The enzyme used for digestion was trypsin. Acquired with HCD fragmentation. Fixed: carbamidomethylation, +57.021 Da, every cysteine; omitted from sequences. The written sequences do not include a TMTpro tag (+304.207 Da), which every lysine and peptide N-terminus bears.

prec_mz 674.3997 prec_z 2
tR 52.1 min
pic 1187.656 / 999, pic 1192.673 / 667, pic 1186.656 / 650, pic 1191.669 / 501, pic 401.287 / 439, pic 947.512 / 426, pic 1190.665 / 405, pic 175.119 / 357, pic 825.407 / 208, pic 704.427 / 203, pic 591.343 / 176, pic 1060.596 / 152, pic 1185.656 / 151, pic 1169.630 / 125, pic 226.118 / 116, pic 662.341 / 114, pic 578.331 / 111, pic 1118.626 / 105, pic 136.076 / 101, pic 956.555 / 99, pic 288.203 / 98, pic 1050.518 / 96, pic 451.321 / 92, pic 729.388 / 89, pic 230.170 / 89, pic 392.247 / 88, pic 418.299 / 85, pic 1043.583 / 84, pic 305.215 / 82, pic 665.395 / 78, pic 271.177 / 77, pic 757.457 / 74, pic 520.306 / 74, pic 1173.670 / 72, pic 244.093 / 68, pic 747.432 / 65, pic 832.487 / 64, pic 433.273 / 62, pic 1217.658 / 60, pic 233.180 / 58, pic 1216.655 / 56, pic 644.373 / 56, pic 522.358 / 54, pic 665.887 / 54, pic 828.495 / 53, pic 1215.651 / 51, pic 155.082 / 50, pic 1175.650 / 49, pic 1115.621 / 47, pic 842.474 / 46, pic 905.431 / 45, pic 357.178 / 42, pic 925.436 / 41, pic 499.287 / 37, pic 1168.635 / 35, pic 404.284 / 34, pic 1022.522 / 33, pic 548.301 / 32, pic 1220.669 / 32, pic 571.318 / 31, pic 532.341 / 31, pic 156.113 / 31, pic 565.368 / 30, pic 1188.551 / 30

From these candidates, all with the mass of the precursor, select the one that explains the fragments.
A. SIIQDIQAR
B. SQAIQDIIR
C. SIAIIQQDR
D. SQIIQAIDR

Option B.

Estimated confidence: secure
Marked peaks:
  175.119 y1+ +R
  288.203 y2+ +I
  401.287 y3+ +I
  644.373 y5+ +QD
  757.457 y6+ +I
  828.495 y7+ +A
  956.555 y8+ +Q
  392.247 b1+ +S
  520.306 b2+ +Q
  591.343 b3+ +A
  704.427 b4+ +I
  832.487 b5+ +Q
  947.512 b6+ +D
  1060.596 b7+ +I
  271.177 y2-NH3+
  499.287 y4-NH3+
  665.395 parent-H2O++
  665.887 parent-NH3++
  357.178 int. IQD
  305.215 tag ion